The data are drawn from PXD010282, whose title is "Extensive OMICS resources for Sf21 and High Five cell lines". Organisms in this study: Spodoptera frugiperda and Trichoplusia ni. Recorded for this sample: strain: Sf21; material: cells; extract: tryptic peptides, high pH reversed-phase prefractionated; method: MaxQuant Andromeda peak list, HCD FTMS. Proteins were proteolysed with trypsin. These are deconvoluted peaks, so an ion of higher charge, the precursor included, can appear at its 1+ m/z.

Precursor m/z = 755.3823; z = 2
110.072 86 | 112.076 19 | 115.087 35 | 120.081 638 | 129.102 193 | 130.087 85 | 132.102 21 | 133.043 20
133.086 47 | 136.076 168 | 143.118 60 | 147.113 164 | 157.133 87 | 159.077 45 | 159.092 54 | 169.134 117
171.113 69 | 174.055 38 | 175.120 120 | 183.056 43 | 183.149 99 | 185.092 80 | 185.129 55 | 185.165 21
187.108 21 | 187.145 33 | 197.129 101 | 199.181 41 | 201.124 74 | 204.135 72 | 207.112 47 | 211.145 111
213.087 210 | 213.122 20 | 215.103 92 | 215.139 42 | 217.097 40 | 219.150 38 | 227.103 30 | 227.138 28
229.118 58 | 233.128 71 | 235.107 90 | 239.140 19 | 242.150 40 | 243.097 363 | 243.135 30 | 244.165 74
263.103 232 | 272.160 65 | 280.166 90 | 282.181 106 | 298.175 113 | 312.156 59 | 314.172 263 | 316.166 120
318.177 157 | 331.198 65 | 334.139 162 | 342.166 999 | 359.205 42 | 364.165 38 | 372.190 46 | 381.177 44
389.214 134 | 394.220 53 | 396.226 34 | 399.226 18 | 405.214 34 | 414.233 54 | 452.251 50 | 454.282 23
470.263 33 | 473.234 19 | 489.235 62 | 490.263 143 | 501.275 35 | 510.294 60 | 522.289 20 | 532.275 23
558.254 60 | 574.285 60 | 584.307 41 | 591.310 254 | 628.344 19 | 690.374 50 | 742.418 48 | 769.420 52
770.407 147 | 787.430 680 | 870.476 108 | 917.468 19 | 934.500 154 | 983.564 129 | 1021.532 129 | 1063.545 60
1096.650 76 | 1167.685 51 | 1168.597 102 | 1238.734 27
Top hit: (fo)-DVVFSFPVTTANGK
Estimated confidence: probable, 90%
Mods: formylation on the N-terminus
Error: -0.7 ppm
Explained peaks: 147.11 [y1]; 204.14 [y2]; 318.18 [y3]; 389.21 [y4]; 490.26 [y5]; 591.31 [y6]; 690.37 [y7]; 787.43 [y8]; 394.22 [y8++]; 934.50 [y9]; 1021.53 [y10]; 1168.60 [y11]; 243.10 [b2]; 342.17 [b3]; 489.24 [b4]; 129.10 [y1-H2O]; 130.09 [y1-NH3]; 187.11 [y2-NH3]; 372.19 [y4-NH3]; 473.23 [y5-NH3]; 574.29 [y6-NH3]; 769.42 [y8-H2O]; 770.41 [y8-NH3]; 917.47 [y9-NH3]; 558.25 [b5-H2O]; 215.10 [a2]; 314.17 [a3]; 169.13 [int(PV-CO)]; 197.13 [int(PV)]; 201.12 [int(VT)]; 207.11 [int(FS-CO)]; 217.10 [int(FS-H2O)]; 235.11 [int(FS)]; 280.17 [int(PVT-H2O)]; 298.18 [int(PVT)]; 399.23 [int(PVTT)]; 470.26 [int(PVTTA)]; 584.31 [int(PVTTAN)]; 120.08 [immonium F]